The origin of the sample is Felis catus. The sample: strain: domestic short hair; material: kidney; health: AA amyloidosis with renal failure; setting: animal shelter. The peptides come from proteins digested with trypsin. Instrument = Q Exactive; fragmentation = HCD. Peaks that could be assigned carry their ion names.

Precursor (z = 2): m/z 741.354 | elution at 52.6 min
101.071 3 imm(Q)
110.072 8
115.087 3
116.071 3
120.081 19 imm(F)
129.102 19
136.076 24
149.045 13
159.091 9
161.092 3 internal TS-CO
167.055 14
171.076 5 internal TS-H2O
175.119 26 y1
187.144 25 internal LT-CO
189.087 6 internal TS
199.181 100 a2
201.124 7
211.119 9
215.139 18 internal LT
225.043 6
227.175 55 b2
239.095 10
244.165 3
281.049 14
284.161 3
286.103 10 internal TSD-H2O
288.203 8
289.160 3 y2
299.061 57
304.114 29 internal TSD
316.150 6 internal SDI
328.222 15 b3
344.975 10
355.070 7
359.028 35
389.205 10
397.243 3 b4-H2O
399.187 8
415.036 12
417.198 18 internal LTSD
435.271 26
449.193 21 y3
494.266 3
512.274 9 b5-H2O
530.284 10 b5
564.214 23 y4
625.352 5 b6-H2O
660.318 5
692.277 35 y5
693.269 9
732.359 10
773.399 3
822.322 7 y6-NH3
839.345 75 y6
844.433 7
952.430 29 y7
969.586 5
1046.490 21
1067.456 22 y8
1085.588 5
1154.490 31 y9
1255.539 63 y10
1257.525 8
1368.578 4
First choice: ILTSDIFQDC[Carbamidomethyl]NR 99%
Mods: carbamidomethylation on C10
Elemental formula: C62H100N18O22S
Theoretical neutral mass: 1480.6980 Da
Protein match: von Willebrand factor (VWF, A0ABI7ZWC1)
Position in protein: 1133-1144
Organism: Felis catus
Order taken from the database: none